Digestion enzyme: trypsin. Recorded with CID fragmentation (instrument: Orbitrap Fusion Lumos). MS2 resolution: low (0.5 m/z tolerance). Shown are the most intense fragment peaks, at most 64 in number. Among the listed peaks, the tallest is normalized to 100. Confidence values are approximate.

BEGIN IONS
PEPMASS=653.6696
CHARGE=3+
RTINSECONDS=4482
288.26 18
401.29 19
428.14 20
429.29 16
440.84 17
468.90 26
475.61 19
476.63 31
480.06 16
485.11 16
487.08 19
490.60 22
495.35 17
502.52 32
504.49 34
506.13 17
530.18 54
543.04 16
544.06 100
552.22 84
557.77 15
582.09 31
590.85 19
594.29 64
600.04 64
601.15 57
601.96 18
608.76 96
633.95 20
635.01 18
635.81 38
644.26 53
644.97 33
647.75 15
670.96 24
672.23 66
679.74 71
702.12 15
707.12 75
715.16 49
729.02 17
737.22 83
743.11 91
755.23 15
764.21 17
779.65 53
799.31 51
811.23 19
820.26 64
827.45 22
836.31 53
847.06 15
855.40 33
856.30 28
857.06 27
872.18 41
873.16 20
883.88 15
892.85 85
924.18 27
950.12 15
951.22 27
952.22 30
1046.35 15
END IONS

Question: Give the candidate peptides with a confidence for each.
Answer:
#1 RALVETDGNMEAAAELLR (prob. 99%)

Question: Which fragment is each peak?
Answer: 530.18: y4+; 601.15: y5+; 672.23: y6+; 743.11: y7+; 872.18: y8+; 502.52: y9++; 644.97: y12++; 544.06: b10++; 608.76: b11++; 644.26: b12++; 679.74: b13++; 715.16: b14++; 779.65: b15++; 836.31: b16++; 892.85: b17++; 827.45: b16-H2O++; 883.88: b17-H2O++; 647.75: p-H2O+++; 601.96: y5+ 13C; 873.16: y8+ 13C